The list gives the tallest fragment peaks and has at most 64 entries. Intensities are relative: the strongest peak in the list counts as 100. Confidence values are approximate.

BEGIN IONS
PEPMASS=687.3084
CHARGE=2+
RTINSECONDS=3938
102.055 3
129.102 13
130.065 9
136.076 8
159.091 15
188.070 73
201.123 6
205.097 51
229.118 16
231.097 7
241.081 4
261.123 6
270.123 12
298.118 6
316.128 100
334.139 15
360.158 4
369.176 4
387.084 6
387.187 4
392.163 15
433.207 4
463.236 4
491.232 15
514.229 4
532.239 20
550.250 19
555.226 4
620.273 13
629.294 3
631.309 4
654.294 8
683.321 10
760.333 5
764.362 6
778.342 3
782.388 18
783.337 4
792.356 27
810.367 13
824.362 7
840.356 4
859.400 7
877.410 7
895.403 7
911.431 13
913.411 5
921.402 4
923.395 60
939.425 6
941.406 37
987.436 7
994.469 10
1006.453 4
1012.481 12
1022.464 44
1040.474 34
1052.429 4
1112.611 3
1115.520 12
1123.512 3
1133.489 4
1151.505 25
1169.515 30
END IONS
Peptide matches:
  EEKYPYMVEW: 0.99
Mods: none; Formula: C65H88N12O19S; Error: +1.0 ppm; Explained intensity: 71%; Backbone bonds with an ion: 7 of 9; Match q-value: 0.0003; Protein: Cytosolic 5'-nucleotidase 3A (NT5C3A, Q9H0P0); Species: Homo sapiens; Neutral mass: 1372.602 Da; Order taken from the database: P5-Y6
Annotation:
y1 205.10
y2 334.14
y3 433.21
y6 824.36
y8 1115.52
b3 387.19
b4 550.25
b6 810.37
b7 941.41
b8 1040.47
b9 1169.52
y2-H2O 316.13
b2-H2O 241.08
b3-H2O 369.18
b4-H2O 532.24
b5-H2O 629.29
b6-H2O 792.36
b7-H2O 923.40
b8-H2O 1022.46
b9-H2O 1151.51
a1 102.06
a2 231.10
a7 913.41
a8 1012.48
int. VE-CO 201.12
int. VE 229.12
int. YP 261.12
int. MVE 360.16
int. PYM 392.16
int. PYMV 491.23
int. YPYM 555.23
int. PYMVE 620.27
Imm-Y 136.08
Imm-W 159.09

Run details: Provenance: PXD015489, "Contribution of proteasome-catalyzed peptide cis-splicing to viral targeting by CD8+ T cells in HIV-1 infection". The specimen is from Homo sapiens. Sample details: strain: C8166; material: T cell line cells; treatment: uninfected; extract: HLA class I-bound peptides (W6/32 immunoprecipitation). Was there a digestion step? No, the peptides were measured without protease treatment. MS instrument: Orbitrap Fusion Lumos.